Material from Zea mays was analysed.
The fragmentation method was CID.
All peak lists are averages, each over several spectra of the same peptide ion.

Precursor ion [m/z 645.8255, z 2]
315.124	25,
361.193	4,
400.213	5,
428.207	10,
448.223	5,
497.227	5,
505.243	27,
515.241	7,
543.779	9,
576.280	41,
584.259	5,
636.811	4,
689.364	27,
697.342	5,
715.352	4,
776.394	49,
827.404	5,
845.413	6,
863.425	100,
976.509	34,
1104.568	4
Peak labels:
y2 +WR	361.193
y3 +S	448.223
y4 +G	505.243
y5 +A	576.280
y6 +L	689.364
y7 +S	776.394
y8 +S	863.425
y9 +L	976.509
y10 +Q	1104.568
b3 +ADQ	315.124
b4 +L	428.207
b5 +S	515.241
b7 +SL	715.352
y8-H2O	845.413
y10-H2O^2	543.779
b5-H2O	497.227
b6-H2O	584.259
b7-H2O	697.342
a4	400.213
parent-H2O^2	636.811
Candidate: ADQLSSLAGSWR
Confidence in the match: 0.99
Could also be: n/a
Mods: none | Theoretical neutral mass: 1289.6364 Da | Cleavages seen: 9 of 11 | Order not fixed by the main ion series: A1-D2, W11-R12